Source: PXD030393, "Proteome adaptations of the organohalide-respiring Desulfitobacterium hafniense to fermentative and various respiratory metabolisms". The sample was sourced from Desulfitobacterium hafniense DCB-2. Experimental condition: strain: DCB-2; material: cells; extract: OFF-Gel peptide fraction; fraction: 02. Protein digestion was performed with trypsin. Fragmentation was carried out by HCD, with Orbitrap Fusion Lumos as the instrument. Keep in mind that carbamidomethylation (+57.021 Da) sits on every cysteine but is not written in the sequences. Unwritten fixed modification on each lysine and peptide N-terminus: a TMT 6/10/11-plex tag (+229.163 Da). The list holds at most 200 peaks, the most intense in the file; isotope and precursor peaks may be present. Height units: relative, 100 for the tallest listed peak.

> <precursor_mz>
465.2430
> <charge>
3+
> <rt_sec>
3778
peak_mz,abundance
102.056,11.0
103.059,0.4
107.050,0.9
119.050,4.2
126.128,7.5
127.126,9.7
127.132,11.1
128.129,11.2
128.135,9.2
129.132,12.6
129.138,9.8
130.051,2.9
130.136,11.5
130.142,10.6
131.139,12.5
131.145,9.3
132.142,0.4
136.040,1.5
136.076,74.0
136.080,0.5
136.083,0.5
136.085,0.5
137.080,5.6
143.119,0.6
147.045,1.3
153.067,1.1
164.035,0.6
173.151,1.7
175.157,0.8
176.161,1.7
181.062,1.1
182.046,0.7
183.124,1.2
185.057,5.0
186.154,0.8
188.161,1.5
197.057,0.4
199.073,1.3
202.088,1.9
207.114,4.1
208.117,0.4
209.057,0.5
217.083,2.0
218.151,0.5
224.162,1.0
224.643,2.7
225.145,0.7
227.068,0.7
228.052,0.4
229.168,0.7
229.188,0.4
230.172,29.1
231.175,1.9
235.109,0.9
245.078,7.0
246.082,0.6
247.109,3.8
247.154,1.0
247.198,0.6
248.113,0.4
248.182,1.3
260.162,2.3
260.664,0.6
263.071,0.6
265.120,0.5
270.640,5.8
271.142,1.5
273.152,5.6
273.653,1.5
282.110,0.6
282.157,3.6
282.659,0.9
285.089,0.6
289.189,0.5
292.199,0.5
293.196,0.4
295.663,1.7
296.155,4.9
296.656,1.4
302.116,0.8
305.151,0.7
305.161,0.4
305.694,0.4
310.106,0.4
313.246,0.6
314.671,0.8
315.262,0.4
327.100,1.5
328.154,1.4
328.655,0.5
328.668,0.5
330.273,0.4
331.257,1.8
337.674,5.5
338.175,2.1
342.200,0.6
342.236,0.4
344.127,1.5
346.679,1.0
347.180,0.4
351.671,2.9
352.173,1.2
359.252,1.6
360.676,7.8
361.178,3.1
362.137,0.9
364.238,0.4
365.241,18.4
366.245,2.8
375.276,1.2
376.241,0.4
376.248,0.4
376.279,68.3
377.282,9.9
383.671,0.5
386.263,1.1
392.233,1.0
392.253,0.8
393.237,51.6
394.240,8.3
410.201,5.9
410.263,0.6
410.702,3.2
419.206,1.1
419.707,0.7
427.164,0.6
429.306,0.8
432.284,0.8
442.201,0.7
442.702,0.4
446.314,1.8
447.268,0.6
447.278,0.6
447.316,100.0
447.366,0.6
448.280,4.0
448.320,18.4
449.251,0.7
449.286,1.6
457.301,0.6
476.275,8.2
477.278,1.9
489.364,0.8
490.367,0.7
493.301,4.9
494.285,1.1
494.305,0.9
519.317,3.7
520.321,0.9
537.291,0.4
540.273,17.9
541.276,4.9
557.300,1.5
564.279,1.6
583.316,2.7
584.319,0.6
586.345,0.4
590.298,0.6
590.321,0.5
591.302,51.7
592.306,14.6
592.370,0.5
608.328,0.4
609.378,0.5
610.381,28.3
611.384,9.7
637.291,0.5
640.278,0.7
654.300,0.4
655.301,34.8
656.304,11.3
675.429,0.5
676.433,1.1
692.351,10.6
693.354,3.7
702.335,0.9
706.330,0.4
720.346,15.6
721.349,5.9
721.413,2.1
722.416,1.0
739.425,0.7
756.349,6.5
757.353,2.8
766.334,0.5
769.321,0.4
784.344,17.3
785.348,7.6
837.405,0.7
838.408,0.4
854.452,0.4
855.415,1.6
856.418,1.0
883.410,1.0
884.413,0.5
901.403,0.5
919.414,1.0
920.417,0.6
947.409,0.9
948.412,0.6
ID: YM(ox)DEYAK (0.99)
Modifications: oxidation on M2; Calculated mass: 1392.7001 Da; Error: +5.1 ppm; Intensity explained: 80%; Cleavages seen: 6 of 6; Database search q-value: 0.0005; Source protein: Pyruvate:ferredoxin oxidoreductase (Dhaf_0054, B8FY18); Species: Desulfitobacterium hafniense; Peptide ends: one end was not made by the enzyme; Order not shown by the fragments: none
Explained peaks:
mz,ion
102.056,Imm-E
103.059,Imm-E isotope
126.128,tag reporter
127.126,tag reporter
127.132,tag reporter
128.129,tag reporter
128.135,tag reporter
129.132,tag reporter
129.138,tag reporter
130.136,tag reporter
130.142,tag reporter
131.139,tag reporter
131.145,tag reporter
132.142,tag reporter isotope
136.076,Imm-Y
207.114,internal YA-CO
208.117,internal YA-CO isotope
217.083,internal DE-CO
224.162,y2++
227.068,internal DE-H2O
230.172,intact tag
231.175,intact tag isotope
235.109,internal YA
245.078,internal DE
246.082,internal DE isotope
263.071,internal M(ox)D
305.694,y3++
359.252,y1-NH3
365.241,a1
366.245,a1 isotope
376.279,y1
377.282,y1 isotope
393.237,b1
394.240,b1 isotope
429.306,y2-H2O
447.316,y2
448.320,y2 isotope
476.275,b2-CH4SO
477.278,b2-CH4SO isotope
540.273,b2
541.276,b2 isotope
591.302,b3-CH4SO
592.306,b3-CH4SO isotope
592.370,y3-H2O
610.381,y3
611.384,y3 isotope
637.291,b3-H2O
655.301,b3
656.304,b3 isotope
720.346,b4-CH4SO
721.349,b4-CH4SO isotope
721.413,y4-H2O
722.416,y4-H2O isotope
739.425,y4
756.349,a4
757.353,a4 isotope
766.334,b4-H2O
784.344,b4
785.348,b4 isotope
854.452,y5
883.410,b5-CH4SO
884.413,b5-CH4SO isotope
919.414,a5
920.417,a5 isotope
947.409,b5
948.412,b5 isotope